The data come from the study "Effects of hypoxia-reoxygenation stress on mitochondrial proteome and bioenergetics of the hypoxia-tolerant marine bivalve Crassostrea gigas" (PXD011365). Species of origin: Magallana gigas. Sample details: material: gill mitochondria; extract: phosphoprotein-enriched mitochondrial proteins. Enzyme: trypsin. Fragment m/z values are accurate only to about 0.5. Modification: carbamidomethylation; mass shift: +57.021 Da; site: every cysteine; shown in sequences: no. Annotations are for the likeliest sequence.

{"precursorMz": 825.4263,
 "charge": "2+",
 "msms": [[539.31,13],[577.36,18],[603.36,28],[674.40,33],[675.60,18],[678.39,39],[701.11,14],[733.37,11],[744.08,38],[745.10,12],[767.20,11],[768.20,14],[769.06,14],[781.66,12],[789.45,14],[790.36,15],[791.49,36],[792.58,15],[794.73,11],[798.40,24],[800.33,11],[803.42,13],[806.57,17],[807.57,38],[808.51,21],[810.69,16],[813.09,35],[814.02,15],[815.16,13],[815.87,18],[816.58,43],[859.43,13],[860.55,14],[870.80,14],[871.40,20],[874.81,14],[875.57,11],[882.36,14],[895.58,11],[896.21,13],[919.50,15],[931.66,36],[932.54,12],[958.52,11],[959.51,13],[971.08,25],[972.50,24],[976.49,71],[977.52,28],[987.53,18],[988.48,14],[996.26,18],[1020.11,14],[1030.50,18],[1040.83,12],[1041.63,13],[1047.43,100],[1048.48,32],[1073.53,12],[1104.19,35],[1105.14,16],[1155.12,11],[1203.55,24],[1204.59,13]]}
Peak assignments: {"1047.43": "y10", "976.49": "y9", "816.58": "p-H2O 2+", "678.39": "y6", "791.49": "y7", "674.40": "b7", "1048.48": "y10 M+1", "603.36": "b6", "977.52": "y9 M+1", "972.50": "b10", "1203.55": "y12", "675.60": "b7 M+1", "577.36": "y5", "919.50": "y8", "792.58": "y7 M+1", "1204.59": "y12 M+1", "859.43": "b9", "959.51": "y9-NH3", "1073.53": "b11", "958.52": "y9-H2O", "733.37": "y14 2+"}
Proposed peptides: {"LADFGVAGQLTNTTNK": 0.99}
PTMs: none; Formula: C71H116N20O25; Matched intensity: 45%; Neutral mass: 1648.838 Da; Stretches of unproven order: L1-A2, D3-F4, G5-V6, N12-K16